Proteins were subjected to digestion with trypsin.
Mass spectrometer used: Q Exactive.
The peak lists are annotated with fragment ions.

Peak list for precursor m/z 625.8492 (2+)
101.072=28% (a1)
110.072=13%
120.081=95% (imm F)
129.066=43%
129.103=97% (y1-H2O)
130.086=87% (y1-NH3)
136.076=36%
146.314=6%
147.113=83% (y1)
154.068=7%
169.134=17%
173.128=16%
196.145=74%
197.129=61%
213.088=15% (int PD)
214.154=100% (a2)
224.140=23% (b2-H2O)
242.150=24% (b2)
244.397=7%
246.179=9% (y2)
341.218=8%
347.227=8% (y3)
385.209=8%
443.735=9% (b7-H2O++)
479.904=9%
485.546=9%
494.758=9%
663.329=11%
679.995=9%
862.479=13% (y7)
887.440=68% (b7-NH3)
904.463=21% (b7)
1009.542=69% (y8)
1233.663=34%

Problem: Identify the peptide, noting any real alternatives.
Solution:
- QIFFRPDTVK (prob. 99%)

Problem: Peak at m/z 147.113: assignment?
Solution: For m/z 147.113, the assignment is y1: the last residue (K), charge 1+.

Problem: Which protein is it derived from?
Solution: Basic membrane protein (tpn39b, A0A0B7GTT8, Treponema phagedenis), residues 182 to 191.

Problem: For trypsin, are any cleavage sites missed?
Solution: None present.

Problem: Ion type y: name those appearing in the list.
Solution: y1, y2, y3, y7 and y8.